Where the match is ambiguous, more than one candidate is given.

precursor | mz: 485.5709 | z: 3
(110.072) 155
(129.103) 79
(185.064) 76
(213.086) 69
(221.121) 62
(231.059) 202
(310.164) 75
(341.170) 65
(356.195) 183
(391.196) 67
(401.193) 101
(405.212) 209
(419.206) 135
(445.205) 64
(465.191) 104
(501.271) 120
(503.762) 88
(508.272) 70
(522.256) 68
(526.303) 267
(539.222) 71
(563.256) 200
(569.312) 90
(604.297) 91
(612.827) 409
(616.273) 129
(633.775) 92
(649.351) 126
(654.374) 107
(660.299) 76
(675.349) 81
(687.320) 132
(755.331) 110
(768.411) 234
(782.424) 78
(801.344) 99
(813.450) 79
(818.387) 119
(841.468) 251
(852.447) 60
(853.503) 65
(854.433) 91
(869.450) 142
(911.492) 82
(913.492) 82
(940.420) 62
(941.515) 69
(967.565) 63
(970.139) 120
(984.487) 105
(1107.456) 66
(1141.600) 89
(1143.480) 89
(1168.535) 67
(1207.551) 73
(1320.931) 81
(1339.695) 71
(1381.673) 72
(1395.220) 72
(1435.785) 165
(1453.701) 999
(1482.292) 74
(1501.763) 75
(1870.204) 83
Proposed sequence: DDSARAAGGQGLHVT (confidence 99%)
Modified residues: none
Precursor mass error: -0.1 ppm
Matched intensity: 31%
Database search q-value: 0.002
Residues the ladder does not order: A4-A6, G11-L12, H13-T15
What each peak is: {"y(13)²⁺": 612.827, "y(5)": 526.303, "y(8)": 768.411, "b(2)": 231.059, "y(3)": 356.195, "imm. H": 110.072, "b(7)": 687.320, "b(6)": 616.273, "y(6)": 654.374, "b(10)²⁺": 465.191, "b(9)²⁺": 401.193, "b(9)": 801.344, "y(13)-NH3²⁺": 604.297, "y(12)²⁺": 569.312, "y(14)": 1339.695, "y(5)-H2O": 508.272}

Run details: Source species: Homo sapiens. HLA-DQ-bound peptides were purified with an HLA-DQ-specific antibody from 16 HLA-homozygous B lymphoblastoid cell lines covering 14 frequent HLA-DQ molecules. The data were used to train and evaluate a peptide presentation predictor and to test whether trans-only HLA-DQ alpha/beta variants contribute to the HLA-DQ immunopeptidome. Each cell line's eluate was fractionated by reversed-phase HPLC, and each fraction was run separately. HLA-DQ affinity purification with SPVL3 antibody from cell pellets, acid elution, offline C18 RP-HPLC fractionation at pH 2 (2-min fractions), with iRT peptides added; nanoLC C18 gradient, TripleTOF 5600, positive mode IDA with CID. Recorded for this sample: run type: fraction series; strain: IHW09043; material: HLA-homozygous B lymphoblastoid cells; medium: RPMI with 15% fetal bovine serum and sodium pyruvate; extract: HLA-DQ-bound peptides (SPVL3 antibody affinity eluate); fraction: RP-HPLC fraction 16. No protease digestion was performed before the peptides were measured. What were the spectra measured on? TripleTOF 5600.